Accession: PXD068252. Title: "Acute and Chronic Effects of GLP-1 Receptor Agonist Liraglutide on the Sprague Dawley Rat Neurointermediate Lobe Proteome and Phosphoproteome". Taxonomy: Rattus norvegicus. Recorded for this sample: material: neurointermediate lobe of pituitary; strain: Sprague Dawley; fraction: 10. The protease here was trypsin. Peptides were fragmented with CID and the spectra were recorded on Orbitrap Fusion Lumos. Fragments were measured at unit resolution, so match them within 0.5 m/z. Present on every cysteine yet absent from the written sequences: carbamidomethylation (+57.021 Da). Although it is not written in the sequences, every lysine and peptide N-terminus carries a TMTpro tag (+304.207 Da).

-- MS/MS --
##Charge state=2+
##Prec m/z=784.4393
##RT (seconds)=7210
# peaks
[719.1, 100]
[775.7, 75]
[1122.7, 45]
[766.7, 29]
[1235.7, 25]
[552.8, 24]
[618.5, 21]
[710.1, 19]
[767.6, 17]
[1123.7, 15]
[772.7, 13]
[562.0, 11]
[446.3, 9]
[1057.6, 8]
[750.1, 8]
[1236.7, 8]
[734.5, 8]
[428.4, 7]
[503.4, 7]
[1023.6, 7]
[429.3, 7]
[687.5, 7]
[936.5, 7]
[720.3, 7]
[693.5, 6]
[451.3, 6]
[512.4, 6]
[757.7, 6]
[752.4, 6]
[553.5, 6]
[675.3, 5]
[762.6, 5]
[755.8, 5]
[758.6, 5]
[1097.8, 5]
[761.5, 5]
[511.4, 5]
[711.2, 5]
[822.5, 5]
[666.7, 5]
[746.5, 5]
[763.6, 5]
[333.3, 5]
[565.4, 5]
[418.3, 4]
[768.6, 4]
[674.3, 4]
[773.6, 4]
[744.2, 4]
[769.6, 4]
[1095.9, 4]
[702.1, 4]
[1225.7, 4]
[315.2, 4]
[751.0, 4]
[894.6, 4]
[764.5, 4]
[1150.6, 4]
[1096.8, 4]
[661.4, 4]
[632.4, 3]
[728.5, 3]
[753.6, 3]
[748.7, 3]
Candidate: LFQENSVLNSL [99%]
Formula: C64[13C]7H115N15[15N]2O22
Precursor mass error: +4.0 ppm
Share of listed intensity explained: 36%
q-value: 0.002
Protein: Renin receptor (Atp6ap2, Q6AXS4)
Observed mass: 1566.864 Da
Cleavage: one end was not made by the enzyme
Peak identities:
- y3, 333.3
- y4, 446.3
- y6, 632.4
- y7, 746.5
- y10, 1150.6
- b1, 418.3
- b2, 565.4
- b3, 693.5
- b4, 822.5
- b5, 936.5
- b6, 1023.6
- b7, 1122.7
- b8, 1235.7
- y3-H2O, 315.2
- y4-H2O, 428.4
- y7-H2O, 728.5
- p-H2O++, 775.7
- b7 13C, 1123.7
- b8 13C, 1236.7